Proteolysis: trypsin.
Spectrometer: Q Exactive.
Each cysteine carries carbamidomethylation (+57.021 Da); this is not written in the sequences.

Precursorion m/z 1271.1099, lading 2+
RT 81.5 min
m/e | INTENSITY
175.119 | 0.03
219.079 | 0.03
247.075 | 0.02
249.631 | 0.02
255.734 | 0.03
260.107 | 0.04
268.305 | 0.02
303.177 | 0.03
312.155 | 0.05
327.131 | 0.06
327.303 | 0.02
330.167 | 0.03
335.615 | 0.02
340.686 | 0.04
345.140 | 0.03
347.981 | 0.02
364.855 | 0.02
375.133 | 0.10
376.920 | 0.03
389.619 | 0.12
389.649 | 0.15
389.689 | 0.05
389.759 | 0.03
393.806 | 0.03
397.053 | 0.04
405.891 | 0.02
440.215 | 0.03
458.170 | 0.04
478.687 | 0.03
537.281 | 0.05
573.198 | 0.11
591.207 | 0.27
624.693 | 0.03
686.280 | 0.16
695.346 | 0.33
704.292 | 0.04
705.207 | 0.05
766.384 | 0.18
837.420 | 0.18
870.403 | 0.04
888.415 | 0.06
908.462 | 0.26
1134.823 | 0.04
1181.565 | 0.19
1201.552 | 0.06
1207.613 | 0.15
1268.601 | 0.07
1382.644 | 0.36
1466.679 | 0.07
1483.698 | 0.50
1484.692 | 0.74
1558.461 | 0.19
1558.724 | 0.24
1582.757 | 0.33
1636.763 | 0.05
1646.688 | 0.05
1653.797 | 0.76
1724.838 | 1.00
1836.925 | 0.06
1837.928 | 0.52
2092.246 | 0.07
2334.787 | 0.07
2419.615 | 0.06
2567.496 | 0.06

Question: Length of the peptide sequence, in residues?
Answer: It has 24 residues.

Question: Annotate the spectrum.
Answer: 175.119 y1 +R, 303.177 y2 +Q, 537.281 y4 +SF, 695.346 y6 +GT, 766.384 y7 +A, 837.420 y8 +A, 908.462 y9 +A, 1181.565 y11 +CI, 1268.601 y12 +S, 1382.644 y13 +N, 1483.698 y14 +T, 1582.757 y15 +V, 1653.797 y16 +A, 1724.838 y17 +A, 1837.928 y18 +I, 247.075 b2 +DM, 375.133 b3 +Q, 591.207 b5 +DT, 704.292 b6 +I, 888.415 b8 +IA, 1466.679 y14-NH3, 1636.763 y16-NH3, 573.198 b5-H2O, 686.280 b6-H2O, 870.403 b8-H2O, 219.079 a2, 260.107 MQ internal, 312.155 DTI-H2O internal, 327.131 QDT-H2O internal, 330.167 DTI internal, 345.140 QDT internal, 1484.692 y14 isotope

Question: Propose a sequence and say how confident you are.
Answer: DMQDTIIAAVTNSCIAAAGTSFQR - 0.99

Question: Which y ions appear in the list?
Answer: y1, y2, y4, y6, y7, y8, y9, y11, y12, y13, y14, y15, y16, y17 and y18.

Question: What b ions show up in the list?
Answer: b2, b3, b5, b6 and b8.